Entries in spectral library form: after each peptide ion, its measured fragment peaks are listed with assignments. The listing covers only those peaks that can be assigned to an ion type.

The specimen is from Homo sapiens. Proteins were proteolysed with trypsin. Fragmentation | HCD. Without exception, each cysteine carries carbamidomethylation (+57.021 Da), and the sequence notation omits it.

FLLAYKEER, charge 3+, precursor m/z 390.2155
120.0806/100% imm F,136.0754/15% imm Y,157.1331/11% internal LA-CO,175.1185/5% y1,185.1278/7% internal LA,
199.1796/10% internal LL-CO,227.1750/6% internal LL,233.1638/23% a2,261.1591/5% b2,281.1518/3% y4++,
292.1660/3% internal YK,298.2111/1% internal LLA,304.1604/10% y2,362.6831/15% y5++,398.2022/21% y6++,
433.2037/10% y3,454.7432/21% y7++,511.2859/7% y8++,561.2975/16% y4,724.3605/21% y5,
795.3959/21% y6,908.4888/1% y7
Certainty: high, 99%